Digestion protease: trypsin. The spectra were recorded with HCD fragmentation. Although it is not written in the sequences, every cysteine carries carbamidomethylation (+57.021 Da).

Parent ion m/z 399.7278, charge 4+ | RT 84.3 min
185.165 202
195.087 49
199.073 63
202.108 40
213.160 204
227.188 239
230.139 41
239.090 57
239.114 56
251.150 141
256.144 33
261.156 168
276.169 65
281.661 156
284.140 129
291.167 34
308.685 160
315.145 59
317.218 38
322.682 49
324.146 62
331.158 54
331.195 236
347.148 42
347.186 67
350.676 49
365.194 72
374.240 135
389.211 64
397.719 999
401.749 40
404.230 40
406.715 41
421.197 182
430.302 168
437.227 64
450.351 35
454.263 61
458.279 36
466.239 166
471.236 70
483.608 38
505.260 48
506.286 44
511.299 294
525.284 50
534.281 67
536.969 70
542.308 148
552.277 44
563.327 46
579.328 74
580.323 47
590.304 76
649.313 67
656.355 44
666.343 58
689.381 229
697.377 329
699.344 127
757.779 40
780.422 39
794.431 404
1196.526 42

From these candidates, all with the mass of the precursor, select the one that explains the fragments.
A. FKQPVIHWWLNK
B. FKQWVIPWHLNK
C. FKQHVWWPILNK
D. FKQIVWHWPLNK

Answer B: FKQWVIPWHLNK.

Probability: 0.99
Fragment annotation: int VI-CO (185.165) | int VI (213.160) | int HL (251.150) | int PW-CO (256.144) | y2 (261.156) | b2 (276.169) | int PW (284.140) | int QW (315.145) | int WH (324.146) | int HLN (365.194) | y3 (374.240) | y6-NH3++ (389.211) | y6++ (397.719) | b3 (404.230) | int PWH (421.197) | int WHL (437.227) | y7++ (454.263) | y11+++ (483.608) | y4 (511.299) | int IPWH (534.281) | int KQWV (542.308) | b4 (590.304) | b5 (689.381) | y5 (697.377) | y6 (794.431)